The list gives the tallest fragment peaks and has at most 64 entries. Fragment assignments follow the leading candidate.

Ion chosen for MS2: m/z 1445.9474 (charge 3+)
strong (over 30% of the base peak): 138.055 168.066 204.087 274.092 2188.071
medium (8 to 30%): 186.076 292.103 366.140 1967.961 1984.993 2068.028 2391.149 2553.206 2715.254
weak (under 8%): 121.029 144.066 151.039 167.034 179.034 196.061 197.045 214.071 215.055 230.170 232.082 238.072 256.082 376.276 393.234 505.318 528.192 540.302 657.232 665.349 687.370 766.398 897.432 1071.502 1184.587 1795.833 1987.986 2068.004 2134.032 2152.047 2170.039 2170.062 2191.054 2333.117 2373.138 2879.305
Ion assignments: 376.276: y1, 505.318: y2, 665.349: y3, 766.398: y4, 897.432: y5, 1071.502: y7, 1184.587: y8, 393.234: b1, 540.302: b2, 687.370: b3, 138.055: ox HexNAc fragment, 144.066: ox HexNAc fragment, 168.066: ox HexNAc-2H2O, 186.076: ox HexNAc-H2O, 204.087: ox HexNAc, 274.092: ox NeuAc-H2O, 292.103: ox NeuAc, 366.140: ox HexHexNAc, 528.192: ox Hex2HexNAc, 657.232: ox HexHexNAcNeuAc, 1984.993: Y0, 2188.071: Y1, 2391.149: Y2, 2553.206: Y3, 2715.254: Y4, 230.170: tag ion
Plausible peptides: {"[TMT6plex]-YFFNLSSMTC[Carbamidomethyl]EK[TMT6plex] plus an N-glycan near 2351 Da; its composition is open": "probable"}
Precursor neutral mass: 4334.820 Da

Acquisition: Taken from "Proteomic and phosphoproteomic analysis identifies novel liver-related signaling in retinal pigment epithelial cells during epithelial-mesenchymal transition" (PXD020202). Sample source (organism): Homo sapiens. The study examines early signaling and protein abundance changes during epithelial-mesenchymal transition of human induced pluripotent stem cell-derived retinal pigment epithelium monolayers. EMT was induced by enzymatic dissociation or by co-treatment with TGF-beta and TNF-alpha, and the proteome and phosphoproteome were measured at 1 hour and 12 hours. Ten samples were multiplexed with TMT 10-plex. Protease used: trypsin. The instrument used was Q Exactive. Peaks come from MaxQuant's processed lists, in which most multiply charged fragments are given as 1+.